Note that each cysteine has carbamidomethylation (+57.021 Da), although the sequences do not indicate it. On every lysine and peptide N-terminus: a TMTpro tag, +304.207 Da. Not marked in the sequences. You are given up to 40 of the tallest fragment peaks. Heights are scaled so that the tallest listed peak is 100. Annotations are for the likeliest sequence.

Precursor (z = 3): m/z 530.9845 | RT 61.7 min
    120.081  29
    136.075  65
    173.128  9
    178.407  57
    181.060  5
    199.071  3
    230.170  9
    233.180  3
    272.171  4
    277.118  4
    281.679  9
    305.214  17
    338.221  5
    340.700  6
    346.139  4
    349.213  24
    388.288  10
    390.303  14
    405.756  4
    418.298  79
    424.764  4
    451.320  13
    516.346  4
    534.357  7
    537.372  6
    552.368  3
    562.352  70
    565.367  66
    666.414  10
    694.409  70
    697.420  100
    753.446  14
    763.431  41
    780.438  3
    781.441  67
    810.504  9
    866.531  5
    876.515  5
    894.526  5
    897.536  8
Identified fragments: 451.320 [y1], 534.357 [y2], 697.420 [y3], 349.213 [y3²⁺], 810.504 [y4], 405.756 [y4²⁺], 897.536 [y5], 418.298 [b1], 565.367 [b2], 694.409 [b3], 781.441 [b4], 894.526 [b5], 516.346 [y2-H2O], 340.700 [y3-NH3²⁺], 763.431 [b4-H2O], 876.515 [b5-H2O], 390.303 [a1], 537.372 [a2], 666.414 [a3], 753.446 [a4], 866.531 [a5], 277.118 [internal FE], 120.081 [immonium F], 136.075 [immonium Y], 305.214 [cleaved tag]
Best match: LFESLYT(-18.01)K, 0.90
Chemical formula: C64[13C]14H121N11[15N]4O19
Calculated mass: 1589.9314 Da
Share of listed intensity explained: 77%
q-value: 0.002
Protein match: RNA-binding protein 27 (RBM27, Q9P2N5)
Location: 68-75
Neutral mass: 1589.932 Da

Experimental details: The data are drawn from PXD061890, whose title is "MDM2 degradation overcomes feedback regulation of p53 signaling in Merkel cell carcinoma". Species: Homo sapiens. The study tests whether degrading MDM2 (KTX-049, KT-253) activates p53 more potently than inhibiting it (DS-3032) in Merkel cell carcinoma. In this dataset, virus-positive MCC cell lines MKL-1 and WaGa were treated in triplicate with DMSO, KTX-049 or DS-3032 for 1 or 24 h. Their proteomes were profiled by TMT multiplexing, with each run being one fraction of a cell-line plex. Enzyme used for proteolysis: trypsin. Instrument: Orbitrap Fusion Lumos, HCD.